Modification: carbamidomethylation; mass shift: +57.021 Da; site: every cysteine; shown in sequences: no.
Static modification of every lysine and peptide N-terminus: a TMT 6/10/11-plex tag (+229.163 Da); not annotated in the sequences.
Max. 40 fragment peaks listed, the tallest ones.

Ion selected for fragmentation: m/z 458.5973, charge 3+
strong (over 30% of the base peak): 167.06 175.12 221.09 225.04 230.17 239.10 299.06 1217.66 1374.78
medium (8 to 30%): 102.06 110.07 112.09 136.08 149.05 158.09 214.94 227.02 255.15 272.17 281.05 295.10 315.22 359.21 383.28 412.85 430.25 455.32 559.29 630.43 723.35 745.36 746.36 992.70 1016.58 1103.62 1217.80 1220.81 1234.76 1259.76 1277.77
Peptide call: EAEADKPR
Estimated probability: 99%
PTMs: only the fixed ones
Theoretical neutral mass: 1372.7716 Da
Error: -1.1 ppm
Bonds covered: 6 of 7
Protein: Ribosome biogenesis protein NOP53 (NOP53, Q9NZM5)
Organism: Homo sapiens
Peak assignments: [(102.06, "E immonium"), (112.09, "R-17 immonium"), (158.09, "y1-17"), (175.12, "y1"), (230.17, "tag ion"), (255.15, "y2-17"), (272.17, "y2"), (315.22, "y3^2+"), (359.21, "b1"), (430.25, "b2"), (559.29, "b3"), (745.36, "b5")]

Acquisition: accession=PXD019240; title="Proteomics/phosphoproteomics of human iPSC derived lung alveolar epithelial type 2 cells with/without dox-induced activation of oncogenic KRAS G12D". Origin (species): Homo sapiens. Peptides were produced with trypsin as the protease. The measurements were made on Q Exactive HF-X. Fragments with a clear isotope pattern were recalculated as singly charged ions.